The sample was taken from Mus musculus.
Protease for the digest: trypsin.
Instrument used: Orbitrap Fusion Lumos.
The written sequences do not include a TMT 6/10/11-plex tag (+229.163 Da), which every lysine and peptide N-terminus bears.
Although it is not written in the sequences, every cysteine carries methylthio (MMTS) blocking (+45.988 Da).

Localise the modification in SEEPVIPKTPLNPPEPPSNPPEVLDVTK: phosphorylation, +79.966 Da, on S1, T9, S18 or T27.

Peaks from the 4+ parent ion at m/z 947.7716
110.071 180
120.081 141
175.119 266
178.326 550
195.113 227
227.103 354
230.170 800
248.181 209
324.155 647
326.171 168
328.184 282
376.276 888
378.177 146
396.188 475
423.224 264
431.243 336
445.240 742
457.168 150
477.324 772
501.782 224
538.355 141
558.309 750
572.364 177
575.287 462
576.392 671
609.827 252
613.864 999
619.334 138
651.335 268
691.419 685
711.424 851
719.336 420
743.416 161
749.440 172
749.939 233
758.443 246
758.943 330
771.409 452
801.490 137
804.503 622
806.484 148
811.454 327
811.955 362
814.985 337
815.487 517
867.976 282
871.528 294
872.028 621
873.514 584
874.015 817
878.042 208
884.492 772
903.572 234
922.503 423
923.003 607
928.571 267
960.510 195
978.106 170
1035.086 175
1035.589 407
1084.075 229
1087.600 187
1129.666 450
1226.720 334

The site of modification is T9; the peptide is SEEPVIPKT[Phospho]PLNPPEPPSNPPEVLDVTK. b3 at 575.287, b5 at 771.409 and b6 at 884.492 can be explained by T9 but not by S1. Placement on T9 fits y13^2 at 811.454, b12^2 at 922.503 and b15^2 at 1084.075; placement on S18 does not. Evidence: y2 at 477.324, y9^2 at 613.864 and y4 at 691.419. Fits T9. Does not fit T27.

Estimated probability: 90%
Annotation: 376.28 -> y1; 477.32 -> y2; 576.39 -> y3; 691.42 -> y4; 804.50 -> y5; 903.57 -> y6; 1129.67 -> y8; 1226.72 -> y9; 613.86 -> y9^2; 811.45 -> y13^2; 575.29 -> b3; 771.41 -> b5; 884.49 -> b6; 922.50 -> b12^2; 1084.08 -> b15^2; 711.42 -> b9-98^2; 873.51 -> b12-98^2; 1035.09 -> b15-98^2; 743.42 -> a5; 324.16 -> internal-PPE; 326.17 -> internal-EPV; 328.18 -> internal-VLD; 396.19 -> internal-PPSN; 423.22 -> internal-PPEV; 651.34 -> internal-PPEVLD; 960.51 -> internal-PKT[Phospho]PLN; 230.17 -> intact tag; 811.96 -> y13^2+i; 874.02 -> b12-98^2+i; 923.00 -> b12^2+i; 1035.59 -> b15-98^2+i